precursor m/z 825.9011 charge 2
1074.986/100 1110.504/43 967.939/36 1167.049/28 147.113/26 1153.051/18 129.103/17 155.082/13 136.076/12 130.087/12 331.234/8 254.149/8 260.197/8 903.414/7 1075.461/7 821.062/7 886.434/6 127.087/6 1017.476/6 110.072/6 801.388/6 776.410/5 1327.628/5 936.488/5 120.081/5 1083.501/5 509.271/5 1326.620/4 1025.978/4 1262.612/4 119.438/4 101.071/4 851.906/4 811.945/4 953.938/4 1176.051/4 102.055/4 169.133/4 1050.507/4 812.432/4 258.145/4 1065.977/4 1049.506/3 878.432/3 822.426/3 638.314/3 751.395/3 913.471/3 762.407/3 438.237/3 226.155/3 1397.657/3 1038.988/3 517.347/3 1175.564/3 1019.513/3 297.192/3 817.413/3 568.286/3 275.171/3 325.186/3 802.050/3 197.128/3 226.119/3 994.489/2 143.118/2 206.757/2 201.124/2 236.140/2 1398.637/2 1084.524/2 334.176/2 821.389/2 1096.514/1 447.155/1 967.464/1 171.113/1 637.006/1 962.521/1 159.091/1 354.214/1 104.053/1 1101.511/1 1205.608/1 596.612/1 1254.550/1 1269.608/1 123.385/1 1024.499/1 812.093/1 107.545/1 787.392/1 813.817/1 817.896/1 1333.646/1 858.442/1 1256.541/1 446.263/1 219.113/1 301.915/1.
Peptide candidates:
1) GPVAGWM(ox)NALEAYQK, 99%
PTMs: oxidation on M7
Molecular formula: C74H111N19O22S
Calculated mass: 1649.7872 Da
Explained intensity: 30%
Bonds covered: 13 of 14
Order not fixed by the main ion series: G1-P2
Labelled peaks: y1 147.113, y2 275.171, y3 438.237, y4 509.271, y5 638.314, y6 751.395, y7 822.426, y8 936.488, y9 1083.501, y10 1269.608, y11 1326.620, y12 1397.657, b2 155.082, b3 254.149, b4 325.186, b6 568.286, y1-H2O 129.103, y1-NH3 130.087, y2-NH3 258.145, y9-CH4SO 1019.513, y11-CH4SO 1262.612, y12-CH4SO 1333.646, b3-H2O 236.140, a2 127.087, a3 226.155, a4 297.192, imm(Q) 101.071, imm(E) 102.055, imm(M) 104.053, imm(Y) 136.076, imm(W) 159.091, y11 isotope 1327.628

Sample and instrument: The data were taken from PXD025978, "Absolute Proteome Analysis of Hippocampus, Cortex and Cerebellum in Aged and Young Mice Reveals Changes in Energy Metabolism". Sample: Mus musculus. Recorded for this sample: strain: C57BL/10J; extract: SDS lysate, MED FASP LysC and trypsin digest. The peptides result from digestion with trypsin. Precursors were fragmented using HCD; instrument: Q Exactive HF.